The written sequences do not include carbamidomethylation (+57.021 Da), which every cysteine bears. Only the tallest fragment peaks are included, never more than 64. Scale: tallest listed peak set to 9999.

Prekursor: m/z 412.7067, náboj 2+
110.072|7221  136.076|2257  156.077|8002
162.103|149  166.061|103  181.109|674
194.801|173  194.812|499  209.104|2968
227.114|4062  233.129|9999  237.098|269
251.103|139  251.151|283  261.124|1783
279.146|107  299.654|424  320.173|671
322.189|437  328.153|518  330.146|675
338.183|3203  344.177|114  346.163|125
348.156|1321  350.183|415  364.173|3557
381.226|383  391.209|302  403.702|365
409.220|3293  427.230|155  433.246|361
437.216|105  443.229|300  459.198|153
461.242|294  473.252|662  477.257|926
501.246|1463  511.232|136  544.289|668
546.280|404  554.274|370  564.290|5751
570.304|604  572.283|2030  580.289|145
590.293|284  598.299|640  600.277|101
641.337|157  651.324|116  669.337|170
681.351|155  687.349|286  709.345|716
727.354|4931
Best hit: PYSIHAH, 80% / PYSLHAH, 15%
I/L variants: identical fragment masses.
Neutral mass: 823.399 Da
Peaks accounted for (top candidate):
110.07	immonium H
136.08	immonium Y
156.08	y1
209.10	y2-H2O
227.11	y2
233.13	a2
251.10	int. YS
251.15	int. IH
261.12	b2
299.65	b5++
320.17	int. SIH-H2O
322.19	int. IHA
330.15	b3-H2O
338.18	int. SIH
346.16	y3-H2O
348.16	b3
364.17	y3
403.70	parent-H2O++
409.22	int. SIHA
433.25	a4
443.23	b4-H2O
461.24	b4
477.26	y4
501.25	int. YSIH
546.28	y5-H2O
564.29	y5
570.30	a5
580.29	b5-H2O
598.30	b5
641.34	a6
651.32	b6-H2O
669.34	b6
709.35	y6-H2O
727.35	y6

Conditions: The specimen is from Homo sapiens. Sample details: material: blood plasma. The spectra were recorded with HCD fragmentation.